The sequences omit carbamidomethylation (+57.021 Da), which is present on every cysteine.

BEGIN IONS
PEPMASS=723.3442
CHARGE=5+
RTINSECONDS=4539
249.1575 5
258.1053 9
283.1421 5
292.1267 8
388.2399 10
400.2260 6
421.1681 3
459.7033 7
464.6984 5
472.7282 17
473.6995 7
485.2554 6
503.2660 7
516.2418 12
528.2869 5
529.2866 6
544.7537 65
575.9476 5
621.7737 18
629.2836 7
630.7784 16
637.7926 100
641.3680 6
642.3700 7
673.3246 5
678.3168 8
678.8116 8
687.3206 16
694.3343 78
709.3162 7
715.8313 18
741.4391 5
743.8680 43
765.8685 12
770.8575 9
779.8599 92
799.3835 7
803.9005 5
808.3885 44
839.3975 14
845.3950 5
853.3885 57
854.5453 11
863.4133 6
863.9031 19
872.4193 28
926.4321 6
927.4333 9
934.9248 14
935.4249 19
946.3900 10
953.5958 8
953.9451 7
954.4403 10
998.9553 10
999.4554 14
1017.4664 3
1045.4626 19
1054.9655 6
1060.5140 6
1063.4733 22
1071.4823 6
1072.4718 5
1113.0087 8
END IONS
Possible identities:
- DTDRFSSHVGGTLGQFYQEVLWGSPAASDDGRR via the M+1 peak	90%
Modifications: none; Calculated monoisotopic mass: 3610.6825 Da; Bonds covered: 17 of 32; From protein: Inter-alpha-trypsin inhibitor heavy chain H4 (ITIH4, Q14624); Location: 863-895; Organism: Homo sapiens; Observed mass: 3611.685 Da (M+1 peak); Residues the ladder does not order: D1-H8, G10-T12, P25-D29, G31-R33
Assigned peaks:
internal QE: 258.1053
internal YQ: 292.1267
y3: 388.2399
internal YQE: 421.1681
b8-H2O²⁺: 464.6984
y9²⁺: 472.7282
b8²⁺: 473.6995
y4-H2O: 485.2554
y4: 503.2660
y10²⁺: 516.2418
y11²⁺: 544.7537
b12-H2O²⁺: 621.7737
y12-NH3²⁺: 629.2836
b12²⁺: 630.7784
y12²⁺: 637.7926
b13-H2O²⁺: 678.3168
b13-NH3²⁺: 678.8116
b13²⁺: 687.3206
y13²⁺: 694.3343
b19³⁺: 709.3162
b14²⁺: 715.8313
y14²⁺: 743.8680
b15-H2O²⁺: 770.8575
b15²⁺: 779.8599
y15-H2O²⁺: 799.3835
y15²⁺: 808.3885
b16²⁺: 853.3885
y16-H2O²⁺: 863.4133
y16-NH3²⁺: 863.9031
y16²⁺: 872.4193
y9-H2O: 926.4321
y9-H2O isotope: 927.4333
b17²⁺: 934.9248
b17²⁺ isotope: 935.4249
b8: 946.3900
y17²⁺: 953.9451
y17²⁺ isotope: 954.4403
b18²⁺: 998.9553
b18²⁺ isotope: 999.4554
a9: 1017.4664
b9: 1045.4626
b19-NH3²⁺: 1054.9655
b19²⁺: 1063.4733
y11-NH3: 1071.4823
b20²⁺: 1113.0087

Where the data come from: The sample material stems from Homo sapiens. Recorded for this sample: material: urine; method: MStern blot, Q Exactive, 75 min gradient, DDA. Protease: trypsin. Spectra were acquired by HCD fragmentation.